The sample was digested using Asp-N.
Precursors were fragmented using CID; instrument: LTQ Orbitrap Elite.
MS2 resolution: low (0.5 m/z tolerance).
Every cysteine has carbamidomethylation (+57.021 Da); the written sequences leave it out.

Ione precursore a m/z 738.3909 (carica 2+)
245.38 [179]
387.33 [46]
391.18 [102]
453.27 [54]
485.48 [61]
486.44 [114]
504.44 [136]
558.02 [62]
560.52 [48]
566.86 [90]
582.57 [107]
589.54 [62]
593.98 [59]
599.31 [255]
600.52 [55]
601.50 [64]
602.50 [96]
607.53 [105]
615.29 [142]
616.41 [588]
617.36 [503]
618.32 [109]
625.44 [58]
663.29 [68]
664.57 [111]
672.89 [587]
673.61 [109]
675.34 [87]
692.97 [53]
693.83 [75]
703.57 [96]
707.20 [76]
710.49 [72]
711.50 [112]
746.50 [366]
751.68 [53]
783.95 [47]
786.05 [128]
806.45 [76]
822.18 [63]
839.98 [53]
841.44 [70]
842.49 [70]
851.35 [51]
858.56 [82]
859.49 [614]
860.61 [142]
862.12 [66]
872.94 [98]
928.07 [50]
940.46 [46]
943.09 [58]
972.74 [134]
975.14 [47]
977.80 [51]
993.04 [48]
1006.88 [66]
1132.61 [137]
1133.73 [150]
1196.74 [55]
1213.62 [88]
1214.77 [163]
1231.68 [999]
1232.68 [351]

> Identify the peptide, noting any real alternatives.
DFQLLENNSAVLL
Chance of being right: 0.99
Other candidates: -

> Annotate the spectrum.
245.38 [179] y2
387.33 [46] ?
391.18 [102] b3
453.27 [54] ?
485.48 [61] ?
486.44 [114] b4-H2O
504.44 [136] b4
558.02 [62] ?
560.52 [48] ?
566.86 [90] ?
582.57 [107] ?
589.54 [62] a5
593.98 [59] ?
599.31 [255] b5-H2O
600.52 [55] ?
601.50 [64] ?
602.50 [96] ?
607.53 [105] ?
615.29 [142] ?
616.41 [588] y6
617.36 [503] ?
618.32 [109] ?
625.44 [58] ?
663.29 [68] ?
664.57 [111] ?
672.89 [587] ?
673.61 [109] ?
675.34 [87] ?
692.97 [53] ?
693.83 [75] ?
703.57 [96] ?
707.20 [76] ?
710.49 [72] ?
711.50 [112] ?
746.50 [366] b6
751.68 [53] ?
783.95 [47] ?
786.05 [128] ?
806.45 [76] ?
822.18 [63] ?
839.98 [53] ?
841.44 [70] y8-H2O
842.49 [70] ?
851.35 [51] ?
858.56 [82] ?
859.49 [614] y8
860.61 [142] y8 isotope
862.12 [66] ?
872.94 [98] ?
928.07 [50] ?
940.46 [46] ?
943.09 [58] ?
972.74 [134] y9
975.14 [47] ?
977.80 [51] ?
993.04 [48] ?
1006.88 [66] ?
1132.61 [137] b10
1133.73 [150] ?
1196.74 [55] y11-NH3
1213.62 [88] b11-H2O or y11
1214.77 [163] ?
1231.68 [999] b11
1232.68 [351] b11 isotope

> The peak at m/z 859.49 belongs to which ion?
At m/z 859.49: y8, corresponding to the last 8 residues (ENNSAVLL), charge 1+.

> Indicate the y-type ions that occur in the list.
y2, y6, y8 and y9.